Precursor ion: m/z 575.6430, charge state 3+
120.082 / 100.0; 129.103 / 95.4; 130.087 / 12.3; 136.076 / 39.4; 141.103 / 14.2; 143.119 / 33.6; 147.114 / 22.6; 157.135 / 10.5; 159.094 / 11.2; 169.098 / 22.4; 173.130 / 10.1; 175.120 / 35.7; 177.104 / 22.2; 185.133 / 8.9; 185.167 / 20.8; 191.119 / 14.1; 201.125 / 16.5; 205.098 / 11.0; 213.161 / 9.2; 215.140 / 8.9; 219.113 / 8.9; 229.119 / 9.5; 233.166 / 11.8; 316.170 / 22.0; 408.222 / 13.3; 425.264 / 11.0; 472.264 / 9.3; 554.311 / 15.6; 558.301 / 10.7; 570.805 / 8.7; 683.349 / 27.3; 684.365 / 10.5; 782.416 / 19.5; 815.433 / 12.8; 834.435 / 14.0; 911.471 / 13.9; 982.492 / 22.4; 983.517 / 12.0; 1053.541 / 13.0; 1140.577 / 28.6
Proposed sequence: (+57.02)-VPAFLSAAEVEEHLR, leaning
Labelled peaks:
120.082 / 100.0 <F immonium>; 129.103 / 95.4 <a1+>; 130.087 / 12.3 <unknown>; 136.076 / 39.4 <unknown>; 141.103 / 14.2 <int. PA-CO>; 143.119 / 33.6 <unknown>; 147.114 / 22.6 <unknown>; 157.135 / 10.5 <unknown>; 159.094 / 11.2 <unknown>; 169.098 / 22.4 <int. PA>; 173.130 / 10.1 <int. LS-CO>; 175.120 / 35.7 <y1+>; 177.104 / 22.2 <unknown>; 185.133 / 8.9 <unknown>; 185.167 / 20.8 <unknown>; 191.119 / 14.1 <int. AF-CO>; 201.125 / 16.5 <int. LS>; 205.098 / 11.0 <unknown>; 213.161 / 9.2 <unknown>; 215.140 / 8.9 <unknown>; 219.113 / 8.9 <int. AF>; 229.119 / 9.5 <int. EV>; 233.166 / 11.8 <unknown>; 316.170 / 22.0 <int. PAF>; 408.222 / 13.3 <unknown>; 425.264 / 11.0 <y3+>; 472.264 / 9.3 <b4+>; 554.311 / 15.6 <y4+>; 558.301 / 10.7 <unknown>; 570.805 / 8.7 <unknown>; 683.349 / 27.3 <y5+>; 684.365 / 10.5 <unknown>; 782.416 / 19.5 <y6+>; 815.433 / 12.8 <unknown>; 834.435 / 14.0 <unknown>; 911.471 / 13.9 <y7+>; 982.492 / 22.4 <y8+>; 983.517 / 12.0 <unknown>; 1053.541 / 13.0 <y9+>; 1140.577 / 28.6 <y10+>

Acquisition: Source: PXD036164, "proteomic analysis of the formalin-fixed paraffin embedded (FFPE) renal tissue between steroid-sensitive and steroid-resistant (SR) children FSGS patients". Organism: Homo sapiens. Sample conditions: material: kidney biopsy, formalin-fixed paraffin-embedded; clinical group: focal segmental glomerulosclerosis (children). The proteins had been digested by trypsin. Acquired on Q Exactive HF with HCD.